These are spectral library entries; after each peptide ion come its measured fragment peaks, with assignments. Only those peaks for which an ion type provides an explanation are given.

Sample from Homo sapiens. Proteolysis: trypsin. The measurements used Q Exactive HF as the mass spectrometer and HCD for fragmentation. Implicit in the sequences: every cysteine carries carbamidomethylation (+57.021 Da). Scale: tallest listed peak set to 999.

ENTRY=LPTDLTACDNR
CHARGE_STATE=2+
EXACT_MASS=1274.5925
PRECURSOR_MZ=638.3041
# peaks
    1065.459	999 y9+
    736.302	886 y6+
    289.161	776 y2+
    849.385	621 y7+
    314.134	571 internal PTD
    964.411	567 y8+
    635.254	482 y5+
    171.112	375 internal PT-CO
    183.149	291 a2+
    427.217	227 b4+
    199.107	207 internal PT
    211.143	206 b2+
    564.217	180 y4+
    1162.512	177 y10+
    175.118	167 y1+
    296.123	160 internal PTD-H2O
    272.135	153 y2-NH3+
    399.222	129 a4+
    1047.447	104 y9-H2O+
    581.759	99 y10++
    217.081	81 internal TD
    158.092	74 y1-NH3+
    312.154	58 internal TDL-H2O
    547.192	57 y4-NH3+
    404.187	55 y3+
    946.400	53 y8-H2O+
    572.754	53 y10-H2O++
    181.097	50 internal PT-H2O
    528.266	44 internal PTDLT
    947.388	43 y8-NH3+
    409.207	40 b4-H2O+
    831.373	38 y7-H2O+
    201.123	37 internal DL-CO
    276.064	36 internal CD
    215.139	36 internal LT
    832.362	35 y7-NH3+
    199.071	35 internal TD-H2O
    133.043	31 C(cam) immonium
    387.161	31 y3-NH3+
    330.165	31 internal TDL
    229.118	30 internal DL
    618.228	26 y5-NH3+
    197.128	25 internal LT-H2O
    390.108	24 internal CDN
    232.075	24 internal AC
    448.148	24 internal TACD
    189.086	24 internal TD-CO
    312.190	20 b3+
    294.181	19 b3-H2O+
Confidence in the match: firm, 99%

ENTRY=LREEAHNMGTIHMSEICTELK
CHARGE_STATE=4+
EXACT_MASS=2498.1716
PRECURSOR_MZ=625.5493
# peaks
    129.102	999 y1-H2O+
    130.086	743 y1-NH3+
    561.260	644 b10-H2O++
    147.112	544 y1+
    425.711	463 b7++
    368.690	423 b6++
    599.313	416 b5+
    260.197	384 y2+
    519.742	380 b9++
    133.043	378 C(cam) immonium
    695.336	342 b12++
    979.471	311 y8+
    570.267	241 b10++
    528.274	231 b4+
    618.300	192 b11-NH3++
    463.895	192 b12+++
    511.231	179 b9-NH3++
    127.086	171 b2-NH3++
Confidence in the match: firm, 99%

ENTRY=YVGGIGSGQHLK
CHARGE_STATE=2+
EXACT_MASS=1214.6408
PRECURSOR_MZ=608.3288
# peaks
    136.075	999 Y immonium
    235.144	762 a2+
    953.513	336 y10+
    726.387	263 y7+
    263.138	123 b2+
    397.255	109 y3+
    251.150	78 internal HL
    129.102	73 y1-H2O+
    669.366	54 y6+
    839.468	48 y8+
    896.495	44 y9+
    147.112	41 y1+
    935.501	41 y10-H2O+
    582.335	35 y5+
    223.155	35 internal HL-CO
    130.086	31 y1-NH3+
    708.378	29 y7-H2O+
    377.181	28 b4+
    214.118	26 internal VGG
    260.197	24 y2+
    1052.589	22 y11+
    410.177	21 internal SGQH
    349.187	16 a4+
Confidence in the match: firm, 99%

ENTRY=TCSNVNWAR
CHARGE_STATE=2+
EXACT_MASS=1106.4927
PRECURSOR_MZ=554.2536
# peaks
    846.419	999 y7+
    546.277	438 y4+
    759.388	345 y6+
    175.118	336 y1+
    645.345	233 y5+
    262.085	216 b2+
    133.043	178 C(cam) immonium
    246.156	150 y2+
    432.233	120 y3+
    234.090	110 a2+
    202.082	102 internal SN
    529.249	100 y4-NH3+
    158.092	87 y1-NH3+
    220.075	87 internal CS-CO
    1006.449	84 y8+
    829.394	70 y7-NH3+
    301.129	61 internal NW
    415.209	61 y3-NH3+
    742.360	60 y6-NH3+
    214.118	54 internal NV
    273.134	52 internal NW-CO
    301.150	50 internal SNV
    828.409	43 y7-H2O+
    159.091	42 W immonium
    362.112	41 internal CSN
    415.189	40 internal SNVN
    186.123	37 internal NV-CO
    328.161	34 internal NVN
    248.070	32 internal CS
    229.129	30 y2-NH3+
    372.165	27 internal NWA
    494.723	25 y8-H2O++
    344.102	25 internal CSN-H2O
    461.179	24 internal CSNV
    400.195	23 internal VNW
    331.107	19 b3-H2O+
Confidence in the match: firm, 99%

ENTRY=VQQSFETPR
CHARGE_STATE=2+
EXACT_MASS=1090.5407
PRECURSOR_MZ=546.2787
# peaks
    175.119	999 y1+
    864.419	359 y7+
    736.362	254 y6+
    228.134	251 b2+
    255.144	218 y2-NH3+
    272.171	183 y2+
    158.092	175 y1-NH3+
    211.108	167 b2-NH3+
    120.080	160 F immonium
    487.737	105 y8-H2O++
    502.260	102 y4+
    649.330	102 y5+
    975.451	100 y8-NH3+
    373.220	88 y3+
    847.393	82 y7-NH3+
    820.390	68 b7+
    846.410	62 y7-H2O+
    992.481	48 y8+
Confidence in the match: firm, 99%

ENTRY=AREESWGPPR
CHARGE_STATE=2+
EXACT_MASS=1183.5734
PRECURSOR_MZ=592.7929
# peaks
    175.118	999 y1+
    816.361	957 b7+
    211.119	477 b2-NH3+
    957.437	433 y8+
    699.355	375 y6+
    352.197	354 y3-NH3+
    426.245	285 y4+
    255.145	242 y2-NH3+
    788.366	238 a7+
    612.323	199 y5+
    548.760	186 y9-NH3++
    828.399	168 y7+
    272.171	164 y2+
    158.092	161 y1-NH3+
    486.229	155 b4+
    369.224	128 y3+
    409.218	128 y4-NH3+
    159.091	125 W immonium
    573.262	109 b5+
    228.145	96 b2+
    340.161	90 b3-NH3+
Confidence in the match: firm, 99%